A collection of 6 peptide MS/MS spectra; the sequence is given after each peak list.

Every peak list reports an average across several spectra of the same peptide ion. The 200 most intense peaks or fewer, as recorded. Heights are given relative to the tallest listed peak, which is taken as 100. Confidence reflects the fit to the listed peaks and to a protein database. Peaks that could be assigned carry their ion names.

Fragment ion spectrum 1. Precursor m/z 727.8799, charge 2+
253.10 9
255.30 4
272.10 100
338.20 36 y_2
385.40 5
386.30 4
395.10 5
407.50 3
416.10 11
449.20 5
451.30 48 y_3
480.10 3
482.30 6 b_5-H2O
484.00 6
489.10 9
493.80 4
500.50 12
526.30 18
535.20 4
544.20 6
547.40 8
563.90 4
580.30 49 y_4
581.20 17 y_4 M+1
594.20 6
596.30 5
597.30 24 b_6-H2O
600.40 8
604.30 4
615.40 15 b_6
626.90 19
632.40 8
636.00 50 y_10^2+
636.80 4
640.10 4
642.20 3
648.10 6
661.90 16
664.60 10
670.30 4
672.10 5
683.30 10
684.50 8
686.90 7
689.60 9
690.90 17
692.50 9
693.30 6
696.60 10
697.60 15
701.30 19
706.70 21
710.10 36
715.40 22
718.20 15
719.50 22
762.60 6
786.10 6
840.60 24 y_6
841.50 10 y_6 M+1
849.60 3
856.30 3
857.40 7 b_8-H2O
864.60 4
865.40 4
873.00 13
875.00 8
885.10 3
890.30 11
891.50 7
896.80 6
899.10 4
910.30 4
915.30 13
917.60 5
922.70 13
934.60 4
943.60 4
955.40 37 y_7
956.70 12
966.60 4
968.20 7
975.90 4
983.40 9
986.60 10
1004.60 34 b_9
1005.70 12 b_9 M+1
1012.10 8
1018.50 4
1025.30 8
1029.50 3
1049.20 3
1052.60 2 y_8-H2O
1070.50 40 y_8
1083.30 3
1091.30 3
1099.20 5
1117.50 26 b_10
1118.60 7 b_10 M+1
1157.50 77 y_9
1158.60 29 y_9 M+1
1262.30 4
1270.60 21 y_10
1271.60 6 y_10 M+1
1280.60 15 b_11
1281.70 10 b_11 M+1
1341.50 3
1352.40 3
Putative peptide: LAISDDIFELYR
Estimated probability: 0.98

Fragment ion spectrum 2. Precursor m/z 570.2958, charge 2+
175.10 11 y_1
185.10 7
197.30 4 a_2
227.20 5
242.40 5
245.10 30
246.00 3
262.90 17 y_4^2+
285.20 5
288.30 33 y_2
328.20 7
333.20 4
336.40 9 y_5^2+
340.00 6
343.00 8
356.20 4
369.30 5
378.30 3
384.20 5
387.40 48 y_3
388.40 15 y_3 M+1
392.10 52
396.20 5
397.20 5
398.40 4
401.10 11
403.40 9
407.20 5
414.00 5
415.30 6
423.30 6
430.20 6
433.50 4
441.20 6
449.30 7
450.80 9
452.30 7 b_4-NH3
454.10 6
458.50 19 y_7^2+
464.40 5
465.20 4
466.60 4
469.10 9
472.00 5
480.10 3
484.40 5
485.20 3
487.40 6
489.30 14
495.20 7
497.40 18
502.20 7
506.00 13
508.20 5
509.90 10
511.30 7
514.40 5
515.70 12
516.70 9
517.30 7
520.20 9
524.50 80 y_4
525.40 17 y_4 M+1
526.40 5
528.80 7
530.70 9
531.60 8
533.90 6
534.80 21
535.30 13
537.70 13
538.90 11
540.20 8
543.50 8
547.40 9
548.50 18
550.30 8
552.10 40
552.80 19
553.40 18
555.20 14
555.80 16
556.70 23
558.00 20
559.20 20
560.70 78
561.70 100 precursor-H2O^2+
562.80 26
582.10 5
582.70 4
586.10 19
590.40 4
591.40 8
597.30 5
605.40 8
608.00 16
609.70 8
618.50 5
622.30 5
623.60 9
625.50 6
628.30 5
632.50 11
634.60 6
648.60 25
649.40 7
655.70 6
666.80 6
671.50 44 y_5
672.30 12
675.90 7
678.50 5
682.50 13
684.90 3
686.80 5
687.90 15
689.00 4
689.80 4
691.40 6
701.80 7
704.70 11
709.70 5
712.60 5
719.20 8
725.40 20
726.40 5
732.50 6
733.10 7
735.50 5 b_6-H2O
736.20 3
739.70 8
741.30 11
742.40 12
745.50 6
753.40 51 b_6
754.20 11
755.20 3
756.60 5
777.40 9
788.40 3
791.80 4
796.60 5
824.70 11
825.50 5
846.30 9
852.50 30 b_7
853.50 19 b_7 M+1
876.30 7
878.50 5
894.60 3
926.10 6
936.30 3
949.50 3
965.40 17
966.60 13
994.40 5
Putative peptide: Q(pyro)IDEFHVIR
Estimated probability: 0.99

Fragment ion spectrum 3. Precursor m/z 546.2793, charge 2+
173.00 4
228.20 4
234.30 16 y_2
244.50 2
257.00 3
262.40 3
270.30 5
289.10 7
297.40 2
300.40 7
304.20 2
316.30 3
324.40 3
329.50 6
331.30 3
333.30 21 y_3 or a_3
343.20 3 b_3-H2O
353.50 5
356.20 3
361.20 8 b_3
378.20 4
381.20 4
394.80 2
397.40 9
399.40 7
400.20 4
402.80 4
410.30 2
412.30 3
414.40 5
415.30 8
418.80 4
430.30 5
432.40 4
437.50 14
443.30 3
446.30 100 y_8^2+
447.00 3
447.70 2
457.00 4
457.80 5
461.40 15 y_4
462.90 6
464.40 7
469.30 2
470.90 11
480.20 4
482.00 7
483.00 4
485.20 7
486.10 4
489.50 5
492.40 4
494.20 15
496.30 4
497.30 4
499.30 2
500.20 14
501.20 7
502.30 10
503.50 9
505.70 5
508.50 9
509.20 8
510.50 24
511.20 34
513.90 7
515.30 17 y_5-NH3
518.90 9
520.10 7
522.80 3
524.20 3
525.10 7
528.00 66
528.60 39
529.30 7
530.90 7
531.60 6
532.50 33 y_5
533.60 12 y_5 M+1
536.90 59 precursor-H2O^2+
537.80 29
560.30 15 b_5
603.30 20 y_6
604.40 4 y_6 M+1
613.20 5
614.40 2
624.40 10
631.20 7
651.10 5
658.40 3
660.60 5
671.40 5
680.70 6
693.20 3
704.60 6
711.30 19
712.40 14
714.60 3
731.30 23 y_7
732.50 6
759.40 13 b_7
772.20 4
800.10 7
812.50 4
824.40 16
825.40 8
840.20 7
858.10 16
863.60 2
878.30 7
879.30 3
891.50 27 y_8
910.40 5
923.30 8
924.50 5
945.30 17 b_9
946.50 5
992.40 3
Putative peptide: SLC(cam)QAAQVSK
Estimated probability: 0.99

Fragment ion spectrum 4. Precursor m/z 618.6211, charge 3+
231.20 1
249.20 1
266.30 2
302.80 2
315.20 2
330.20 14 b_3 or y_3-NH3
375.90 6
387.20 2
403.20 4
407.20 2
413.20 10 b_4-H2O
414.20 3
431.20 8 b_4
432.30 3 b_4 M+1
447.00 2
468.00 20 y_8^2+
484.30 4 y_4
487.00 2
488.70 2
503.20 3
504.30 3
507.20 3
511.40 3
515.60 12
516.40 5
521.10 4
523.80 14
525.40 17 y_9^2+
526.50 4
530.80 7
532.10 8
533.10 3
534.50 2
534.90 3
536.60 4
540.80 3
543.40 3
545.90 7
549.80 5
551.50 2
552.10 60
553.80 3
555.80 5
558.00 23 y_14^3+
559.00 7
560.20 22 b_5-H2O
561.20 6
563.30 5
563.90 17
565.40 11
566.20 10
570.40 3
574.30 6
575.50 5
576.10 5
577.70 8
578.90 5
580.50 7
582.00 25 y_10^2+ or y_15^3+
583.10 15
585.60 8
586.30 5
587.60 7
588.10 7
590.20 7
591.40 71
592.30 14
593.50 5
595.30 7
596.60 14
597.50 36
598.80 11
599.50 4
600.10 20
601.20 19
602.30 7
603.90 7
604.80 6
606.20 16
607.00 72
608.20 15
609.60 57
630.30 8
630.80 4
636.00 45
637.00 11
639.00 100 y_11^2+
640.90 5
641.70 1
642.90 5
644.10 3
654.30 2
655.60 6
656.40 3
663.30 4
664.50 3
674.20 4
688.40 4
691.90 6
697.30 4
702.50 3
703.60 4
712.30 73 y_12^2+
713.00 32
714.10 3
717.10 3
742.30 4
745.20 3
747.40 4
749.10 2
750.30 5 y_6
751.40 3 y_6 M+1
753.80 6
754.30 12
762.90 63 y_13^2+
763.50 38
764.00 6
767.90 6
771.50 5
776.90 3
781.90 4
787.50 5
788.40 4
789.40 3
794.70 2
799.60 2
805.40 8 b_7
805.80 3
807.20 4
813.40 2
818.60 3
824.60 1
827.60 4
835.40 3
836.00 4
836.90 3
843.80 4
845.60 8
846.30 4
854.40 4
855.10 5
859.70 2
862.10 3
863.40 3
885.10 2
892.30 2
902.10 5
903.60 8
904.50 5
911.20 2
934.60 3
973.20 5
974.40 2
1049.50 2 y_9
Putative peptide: Q(pyro)AM(ox)TFNLDALHEHAEK
Estimated probability: 0.99

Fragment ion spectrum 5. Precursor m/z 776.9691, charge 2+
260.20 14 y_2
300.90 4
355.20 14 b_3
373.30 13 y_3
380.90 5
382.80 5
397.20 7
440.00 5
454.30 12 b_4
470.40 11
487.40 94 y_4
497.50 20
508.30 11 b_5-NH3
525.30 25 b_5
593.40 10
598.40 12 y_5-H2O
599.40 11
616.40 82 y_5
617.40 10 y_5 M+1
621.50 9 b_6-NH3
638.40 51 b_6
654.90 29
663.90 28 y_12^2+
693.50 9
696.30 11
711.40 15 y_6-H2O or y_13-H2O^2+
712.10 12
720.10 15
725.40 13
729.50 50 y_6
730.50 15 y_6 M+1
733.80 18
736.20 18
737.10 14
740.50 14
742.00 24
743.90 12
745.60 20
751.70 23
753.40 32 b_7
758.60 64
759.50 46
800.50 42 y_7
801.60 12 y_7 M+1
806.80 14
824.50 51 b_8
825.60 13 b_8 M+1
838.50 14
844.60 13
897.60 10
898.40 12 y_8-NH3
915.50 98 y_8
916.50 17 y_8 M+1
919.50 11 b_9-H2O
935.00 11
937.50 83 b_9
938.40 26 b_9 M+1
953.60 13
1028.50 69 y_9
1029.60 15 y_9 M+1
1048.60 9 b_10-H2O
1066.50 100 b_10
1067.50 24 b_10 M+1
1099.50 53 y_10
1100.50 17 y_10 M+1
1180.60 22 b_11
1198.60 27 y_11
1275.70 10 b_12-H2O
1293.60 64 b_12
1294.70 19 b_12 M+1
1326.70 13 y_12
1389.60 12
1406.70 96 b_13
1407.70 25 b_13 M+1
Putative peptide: IIQVALDAIENILK
Estimated probability: 0.99

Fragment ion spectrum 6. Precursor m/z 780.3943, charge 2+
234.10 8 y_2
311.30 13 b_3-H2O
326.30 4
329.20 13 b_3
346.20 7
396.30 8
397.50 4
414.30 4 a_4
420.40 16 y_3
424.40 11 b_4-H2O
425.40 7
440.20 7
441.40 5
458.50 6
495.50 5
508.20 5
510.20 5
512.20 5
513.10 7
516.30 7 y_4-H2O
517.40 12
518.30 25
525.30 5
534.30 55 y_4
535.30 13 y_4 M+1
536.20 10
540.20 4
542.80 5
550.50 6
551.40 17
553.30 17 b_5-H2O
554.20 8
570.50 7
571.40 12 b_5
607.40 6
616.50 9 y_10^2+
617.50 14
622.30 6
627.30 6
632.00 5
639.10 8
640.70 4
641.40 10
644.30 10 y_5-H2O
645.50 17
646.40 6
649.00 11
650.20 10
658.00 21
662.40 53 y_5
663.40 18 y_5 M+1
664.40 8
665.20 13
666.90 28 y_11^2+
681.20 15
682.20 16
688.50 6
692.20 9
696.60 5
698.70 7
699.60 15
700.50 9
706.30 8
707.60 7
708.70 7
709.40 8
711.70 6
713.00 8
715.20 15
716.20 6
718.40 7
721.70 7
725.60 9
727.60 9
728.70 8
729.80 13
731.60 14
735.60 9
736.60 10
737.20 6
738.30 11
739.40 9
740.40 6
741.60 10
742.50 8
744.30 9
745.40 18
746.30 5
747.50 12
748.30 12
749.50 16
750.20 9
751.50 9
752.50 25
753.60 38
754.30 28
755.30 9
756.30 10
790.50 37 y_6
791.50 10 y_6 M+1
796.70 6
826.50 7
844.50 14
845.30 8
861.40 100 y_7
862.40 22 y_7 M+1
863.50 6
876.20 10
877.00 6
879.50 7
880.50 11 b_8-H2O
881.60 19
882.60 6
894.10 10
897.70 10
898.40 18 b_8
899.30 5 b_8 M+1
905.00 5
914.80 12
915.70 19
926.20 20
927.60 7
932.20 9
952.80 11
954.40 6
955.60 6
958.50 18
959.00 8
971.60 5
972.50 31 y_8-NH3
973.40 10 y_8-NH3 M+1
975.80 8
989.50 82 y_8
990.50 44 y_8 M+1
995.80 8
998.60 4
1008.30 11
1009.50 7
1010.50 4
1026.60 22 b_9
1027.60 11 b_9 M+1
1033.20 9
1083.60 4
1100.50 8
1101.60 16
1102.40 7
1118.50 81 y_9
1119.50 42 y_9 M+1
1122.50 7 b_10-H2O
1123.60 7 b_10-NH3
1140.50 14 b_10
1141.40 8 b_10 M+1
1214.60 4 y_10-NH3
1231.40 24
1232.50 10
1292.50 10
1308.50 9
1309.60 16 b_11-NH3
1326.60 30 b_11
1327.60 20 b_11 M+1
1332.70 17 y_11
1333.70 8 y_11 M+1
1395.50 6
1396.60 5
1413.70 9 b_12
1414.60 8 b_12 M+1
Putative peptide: LNTLEQAQQNWSK
Estimated probability: 0.99

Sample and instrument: The specimen is from Schizosaccharomyces pombe. Method used for fragmentation: CID. Expect fragment mass errors of up to 0.5 m/z.